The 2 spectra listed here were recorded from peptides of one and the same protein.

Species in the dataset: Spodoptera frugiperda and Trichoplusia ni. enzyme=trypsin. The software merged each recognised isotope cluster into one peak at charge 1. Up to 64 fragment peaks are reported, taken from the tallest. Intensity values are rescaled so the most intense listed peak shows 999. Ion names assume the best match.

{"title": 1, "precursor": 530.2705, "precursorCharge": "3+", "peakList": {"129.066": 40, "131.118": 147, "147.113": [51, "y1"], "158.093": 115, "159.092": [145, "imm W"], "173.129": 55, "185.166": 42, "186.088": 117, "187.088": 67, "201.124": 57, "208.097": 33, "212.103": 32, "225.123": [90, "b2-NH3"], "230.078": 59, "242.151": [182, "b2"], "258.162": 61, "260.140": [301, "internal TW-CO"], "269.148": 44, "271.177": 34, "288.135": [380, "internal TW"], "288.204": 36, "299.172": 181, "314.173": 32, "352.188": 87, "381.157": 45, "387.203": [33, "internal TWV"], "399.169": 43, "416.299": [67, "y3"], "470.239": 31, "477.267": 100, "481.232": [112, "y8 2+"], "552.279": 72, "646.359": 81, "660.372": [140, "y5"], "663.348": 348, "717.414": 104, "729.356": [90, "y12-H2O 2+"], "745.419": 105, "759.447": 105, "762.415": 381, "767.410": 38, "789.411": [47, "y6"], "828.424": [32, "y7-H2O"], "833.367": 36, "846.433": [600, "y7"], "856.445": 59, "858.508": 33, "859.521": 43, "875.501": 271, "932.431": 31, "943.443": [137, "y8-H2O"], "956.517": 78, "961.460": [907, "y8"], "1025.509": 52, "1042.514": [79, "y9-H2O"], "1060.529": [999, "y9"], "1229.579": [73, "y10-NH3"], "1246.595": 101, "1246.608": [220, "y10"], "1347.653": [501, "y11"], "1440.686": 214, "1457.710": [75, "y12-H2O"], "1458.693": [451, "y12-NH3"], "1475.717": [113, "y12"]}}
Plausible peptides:
- IQTWVDGEEDRLK [0.99]

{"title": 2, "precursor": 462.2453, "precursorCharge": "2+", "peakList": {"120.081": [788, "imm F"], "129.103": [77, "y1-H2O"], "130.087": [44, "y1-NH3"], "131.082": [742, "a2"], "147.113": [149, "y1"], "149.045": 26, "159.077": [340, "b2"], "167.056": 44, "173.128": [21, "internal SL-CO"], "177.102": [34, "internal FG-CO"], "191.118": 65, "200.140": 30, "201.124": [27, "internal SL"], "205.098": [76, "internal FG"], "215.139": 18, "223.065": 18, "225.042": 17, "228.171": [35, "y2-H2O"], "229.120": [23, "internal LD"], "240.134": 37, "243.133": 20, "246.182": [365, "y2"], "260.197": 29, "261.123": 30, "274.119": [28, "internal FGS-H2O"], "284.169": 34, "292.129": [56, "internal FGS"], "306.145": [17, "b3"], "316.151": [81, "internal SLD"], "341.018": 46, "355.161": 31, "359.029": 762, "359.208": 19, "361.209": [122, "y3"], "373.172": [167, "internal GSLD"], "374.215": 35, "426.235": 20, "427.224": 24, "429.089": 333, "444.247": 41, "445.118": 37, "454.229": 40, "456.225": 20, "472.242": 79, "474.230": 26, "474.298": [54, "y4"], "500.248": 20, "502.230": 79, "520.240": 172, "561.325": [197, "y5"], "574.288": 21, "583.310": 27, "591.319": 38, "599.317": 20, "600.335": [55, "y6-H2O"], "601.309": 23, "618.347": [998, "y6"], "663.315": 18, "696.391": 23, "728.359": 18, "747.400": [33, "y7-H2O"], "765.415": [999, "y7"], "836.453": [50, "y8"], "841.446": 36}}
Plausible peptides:
- SAFGSLDVK [0.99]

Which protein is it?
Hemolin (LOC113502124, A0A7E5WF33, Trichoplusia ni).

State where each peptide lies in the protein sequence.
SAFGSLDVK (504-512), IQTWVDGEEDRLK (848-860).

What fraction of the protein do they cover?
In residues: 22 of 1245, or 2%.